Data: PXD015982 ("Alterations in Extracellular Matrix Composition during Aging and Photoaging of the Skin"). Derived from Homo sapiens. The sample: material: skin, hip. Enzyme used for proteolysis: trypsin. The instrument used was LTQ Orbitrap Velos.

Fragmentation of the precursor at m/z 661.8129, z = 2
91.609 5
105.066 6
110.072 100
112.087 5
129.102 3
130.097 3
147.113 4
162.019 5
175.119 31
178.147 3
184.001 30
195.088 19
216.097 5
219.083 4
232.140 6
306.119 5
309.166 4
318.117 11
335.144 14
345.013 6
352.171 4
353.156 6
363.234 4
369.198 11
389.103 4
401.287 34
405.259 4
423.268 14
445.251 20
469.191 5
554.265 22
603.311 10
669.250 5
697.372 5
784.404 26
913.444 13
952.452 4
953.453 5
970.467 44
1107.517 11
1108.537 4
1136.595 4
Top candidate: SQHGESGSAIHGR - 99%
Mods: none | Elemental formula: C52H83N21O20 | Calculated monoisotopic mass: 1321.6123 Da | Precursor mass error: -0.8 ppm | Share of listed intensity explained: 63% | Protein: Filaggrin-2 (FLG2, Q5D862) | Location: 2131-2143 | Measured neutral mass: 1321.611 Da
Peak annotations: 110.072 (Imm-H) | 112.087 (Imm-R-17) | 175.119 (y1) | 195.088 (int. HG) | 216.097 (b2) | 232.140 (y2) | 335.144 (b3-18) | 352.171 (y3-17) | 353.156 (b3) | 369.198 (y3) | 554.265 (y11^2) | 697.372 (y7) | 784.404 (y8) | 913.444 (y9) | 952.452 (y10-18) | 953.453 (y10-18+i) | 970.467 (y10) | 1107.517 (y11)